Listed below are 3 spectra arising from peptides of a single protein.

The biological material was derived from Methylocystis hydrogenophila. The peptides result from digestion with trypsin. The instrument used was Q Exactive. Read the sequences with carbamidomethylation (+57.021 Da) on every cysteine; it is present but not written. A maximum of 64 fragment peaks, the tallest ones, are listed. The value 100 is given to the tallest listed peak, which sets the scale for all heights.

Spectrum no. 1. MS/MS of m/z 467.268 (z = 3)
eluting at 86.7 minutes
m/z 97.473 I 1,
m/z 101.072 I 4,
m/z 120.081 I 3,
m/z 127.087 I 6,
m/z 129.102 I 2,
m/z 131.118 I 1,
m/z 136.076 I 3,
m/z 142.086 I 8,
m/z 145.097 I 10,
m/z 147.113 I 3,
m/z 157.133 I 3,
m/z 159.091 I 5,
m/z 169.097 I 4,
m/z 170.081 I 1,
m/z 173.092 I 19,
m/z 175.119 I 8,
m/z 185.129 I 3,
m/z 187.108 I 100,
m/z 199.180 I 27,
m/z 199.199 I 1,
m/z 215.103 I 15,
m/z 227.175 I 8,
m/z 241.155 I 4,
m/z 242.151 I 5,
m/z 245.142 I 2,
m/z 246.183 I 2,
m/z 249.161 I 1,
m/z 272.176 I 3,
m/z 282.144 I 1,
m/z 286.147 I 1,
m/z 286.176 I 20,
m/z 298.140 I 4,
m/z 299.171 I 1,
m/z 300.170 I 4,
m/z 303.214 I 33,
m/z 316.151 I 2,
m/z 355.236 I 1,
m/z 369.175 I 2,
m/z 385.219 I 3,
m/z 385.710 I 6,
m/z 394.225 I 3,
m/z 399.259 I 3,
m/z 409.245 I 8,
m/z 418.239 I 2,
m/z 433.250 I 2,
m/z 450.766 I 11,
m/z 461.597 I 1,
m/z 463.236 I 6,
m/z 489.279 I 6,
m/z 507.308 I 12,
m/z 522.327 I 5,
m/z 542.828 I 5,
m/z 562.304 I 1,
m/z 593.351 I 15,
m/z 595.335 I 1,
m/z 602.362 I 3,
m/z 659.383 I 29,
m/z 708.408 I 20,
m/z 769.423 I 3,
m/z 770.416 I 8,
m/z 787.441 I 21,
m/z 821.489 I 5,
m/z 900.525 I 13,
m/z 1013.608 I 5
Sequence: DVTALLQGLADKR
P(correct): 99%
Peak labels:
175.119: y1
303.214: y2
418.239: y3
489.279: y4
245.142: y4++
602.362: y5
659.383: y6
787.441: y7
394.225: y7++
900.525: y8
450.766: y8++
1013.608: y9
507.308: y9++
542.828: y10++
593.351: y11++
215.103: b2
316.151: b3
770.416: y7-NH3
385.219: y7-H2O++
385.710: y7-NH3++
298.140: b3-H2O
369.175: b4-H2O
187.108: a2
461.597: parent-NH3+++
145.097: int(TA-CO)
157.133: int(AL-CO)
173.092: int(TA)
185.129: int(AL)
199.180: int(LL-CO)
227.175: int(LL)
242.151: int(LQ)
286.176: int(TAL)
299.171: int(LQG)
355.236: int(LLQ)
399.259: int(TALL)
101.072: imm. Q

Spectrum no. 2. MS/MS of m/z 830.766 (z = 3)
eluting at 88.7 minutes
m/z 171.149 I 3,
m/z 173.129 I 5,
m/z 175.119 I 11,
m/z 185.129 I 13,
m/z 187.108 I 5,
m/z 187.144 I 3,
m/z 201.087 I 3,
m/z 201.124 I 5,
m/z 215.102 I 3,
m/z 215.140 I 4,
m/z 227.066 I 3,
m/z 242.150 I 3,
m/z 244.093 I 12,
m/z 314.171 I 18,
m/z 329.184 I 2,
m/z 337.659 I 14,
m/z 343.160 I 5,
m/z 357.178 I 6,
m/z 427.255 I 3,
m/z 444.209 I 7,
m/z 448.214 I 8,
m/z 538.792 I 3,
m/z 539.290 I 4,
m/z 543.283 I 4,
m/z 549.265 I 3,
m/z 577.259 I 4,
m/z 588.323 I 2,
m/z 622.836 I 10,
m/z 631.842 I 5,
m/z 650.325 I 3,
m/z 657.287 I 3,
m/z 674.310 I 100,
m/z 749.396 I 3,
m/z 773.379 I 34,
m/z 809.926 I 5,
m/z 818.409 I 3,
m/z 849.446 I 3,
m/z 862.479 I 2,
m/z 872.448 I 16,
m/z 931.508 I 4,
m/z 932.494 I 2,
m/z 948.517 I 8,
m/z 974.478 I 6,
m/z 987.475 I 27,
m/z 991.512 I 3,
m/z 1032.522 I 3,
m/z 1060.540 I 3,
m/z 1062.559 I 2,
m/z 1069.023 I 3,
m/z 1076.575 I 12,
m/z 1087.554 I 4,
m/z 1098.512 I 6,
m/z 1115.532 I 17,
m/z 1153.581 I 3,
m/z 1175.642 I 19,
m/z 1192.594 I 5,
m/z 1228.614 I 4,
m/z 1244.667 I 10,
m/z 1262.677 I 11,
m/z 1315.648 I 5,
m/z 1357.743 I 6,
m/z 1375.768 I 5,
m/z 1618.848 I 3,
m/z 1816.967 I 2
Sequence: LAEIGLDHVQVSIQDVVPESADR
P(correct): 99%
Peak labels:
175.119: y1
448.214: y4
577.259: y5
674.310: y6
337.659: y6++
773.379: y7
872.448: y8
987.475: y9
1115.532: y10
1228.614: y11
1315.648: y12
1032.522: y19++
1153.581: y21++
185.129: b2
314.171: b3
427.255: b4
849.446: b8
948.517: b9
1076.575: b10
538.792: b10++
1175.642: b11
588.323: b11++
1262.677: b12
631.842: b12++
1375.768: b13
1618.848: b15
809.926: b15++
1816.967: b17
657.287: y6-NH3
1098.512: y10-NH3
549.265: y10-H2O++
1244.667: b12-H2O
622.836: b12-H2O++
1357.743: b13-H2O
173.129: int(SI-CO)
187.108: int(VS)
201.087: int(AE)
201.124: int(SI)
215.102: int(DV)
242.150: int(IQ)
244.093: int(QD)
329.184: int(SIQ)
343.160: int(QDV)
357.178: int(IQD)
444.209: int(SIQD)

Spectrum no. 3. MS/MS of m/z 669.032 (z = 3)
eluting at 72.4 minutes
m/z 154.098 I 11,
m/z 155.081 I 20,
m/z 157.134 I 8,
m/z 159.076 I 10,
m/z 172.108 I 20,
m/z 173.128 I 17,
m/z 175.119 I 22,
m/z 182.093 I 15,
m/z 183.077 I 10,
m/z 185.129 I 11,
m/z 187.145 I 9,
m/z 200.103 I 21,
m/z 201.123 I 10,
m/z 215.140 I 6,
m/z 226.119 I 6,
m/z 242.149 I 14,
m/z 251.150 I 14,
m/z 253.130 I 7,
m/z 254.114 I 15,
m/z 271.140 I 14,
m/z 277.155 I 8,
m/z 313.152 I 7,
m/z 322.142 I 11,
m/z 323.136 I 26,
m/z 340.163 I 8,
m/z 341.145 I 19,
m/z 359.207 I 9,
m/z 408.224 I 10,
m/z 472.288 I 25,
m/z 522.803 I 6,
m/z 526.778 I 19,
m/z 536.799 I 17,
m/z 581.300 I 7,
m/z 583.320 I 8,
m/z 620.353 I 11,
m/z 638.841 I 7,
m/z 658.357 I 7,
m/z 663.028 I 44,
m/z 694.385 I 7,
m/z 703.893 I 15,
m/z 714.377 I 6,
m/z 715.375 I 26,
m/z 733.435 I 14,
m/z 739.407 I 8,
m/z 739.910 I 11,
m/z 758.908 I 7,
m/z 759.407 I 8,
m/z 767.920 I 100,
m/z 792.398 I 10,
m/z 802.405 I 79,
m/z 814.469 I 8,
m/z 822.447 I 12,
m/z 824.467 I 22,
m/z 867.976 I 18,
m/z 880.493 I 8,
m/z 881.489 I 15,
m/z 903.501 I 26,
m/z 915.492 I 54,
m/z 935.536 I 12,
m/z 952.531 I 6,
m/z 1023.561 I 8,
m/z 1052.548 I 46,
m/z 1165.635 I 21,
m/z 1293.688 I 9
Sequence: QAASIGALQLHLSGGEPTVR
P(correct): 99%
Peak labels:
175.119: y1
472.288: y4
658.357: y6
715.375: y7
802.405: y8
915.492: y9
1052.548: y10
526.778: y10++
1165.635: y11
583.320: y11++
1293.688: y12
703.893: y13++
739.407: y14++
767.920: y15++
824.467: y16++
867.976: y17++
903.501: y18++
200.103: b2
271.140: b3
638.841: y12-NH3++
758.908: y15-H2O++
759.407: y15-NH3++
182.093: b2-H2O
183.077: b2-NH3
253.130: b3-H2O
254.114: b3-NH3
340.163: b4-H2O
341.145: b4-NH3
581.300: b7-H2O
694.385: b8-H2O
822.447: b9-H2O
935.536: b10-H2O
536.799: b11-H2O++
172.108: a2
663.028: parent-H2O+++
157.134: int(AL-CO)
159.076: int(AS)
173.128: int(SI-CO)
185.129: int(AL)
201.123: int(SI)
242.149: int(LQ)
251.150: int(LH)
739.910: y14++ M+1

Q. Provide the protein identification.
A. PqqA peptide cyclase (pqqE, A0A3G8M614, Methylocystis rosea).

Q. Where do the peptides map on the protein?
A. DVTALLQGLADKR (83-95), QAASIGALQLHLSGGEPTVR (165-184), LAEIGLDHVQVSIQDVVPESADR (218-240).

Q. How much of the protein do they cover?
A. covered=56; length=490 residues; coverage=11%